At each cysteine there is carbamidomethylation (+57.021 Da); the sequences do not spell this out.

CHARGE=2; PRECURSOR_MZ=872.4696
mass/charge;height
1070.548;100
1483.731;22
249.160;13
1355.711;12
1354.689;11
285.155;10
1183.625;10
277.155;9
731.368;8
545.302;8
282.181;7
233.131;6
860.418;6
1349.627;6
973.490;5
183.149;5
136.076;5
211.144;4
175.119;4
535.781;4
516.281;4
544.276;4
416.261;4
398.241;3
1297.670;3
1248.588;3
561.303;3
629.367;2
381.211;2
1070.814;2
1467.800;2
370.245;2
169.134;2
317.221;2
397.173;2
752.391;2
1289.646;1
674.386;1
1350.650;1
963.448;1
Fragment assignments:
| m/z | ion |
|---|---|
| 1070.548 | y10 |
| 249.160 | a2 |
| 1354.689 | y13 |
| 285.155 | int. IGN |
| 1183.625 | y11 |
| 277.155 | b2 |
| 731.368 | y7 |
| 545.302 | y5 |
| 860.418 | y8 |
| 973.490 | y9 |
| 183.149 | int. LP-CO |
| 136.076 | Imm-Y |
| 211.144 | int. LP |
| 175.119 | y1 |
| 535.781 | y10²⁺ |
| 544.276 | b5-NH3 |
| 416.261 | y4 |
| 398.241 | int. IGNL |
| 1297.670 | y12 |
| 561.303 | b5 |
| 1467.800 | y14 |
| 674.386 | b6 |
Matches:
#1 LYIGNLPIEADEAAVR, almost certain, 99%
Mods: none; Intensity explained: 74%; Neutral mass: 1742.925 Da; Order taken from the database: L1-Y2, A10-D11, A13-V15

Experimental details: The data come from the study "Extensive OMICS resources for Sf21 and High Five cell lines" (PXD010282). Organisms in this study: Spodoptera frugiperda and Trichoplusia ni. The protease used was trypsin. Multiply charged fragments may be listed at their singly charged m/z, since the data were charge-deconvoluted.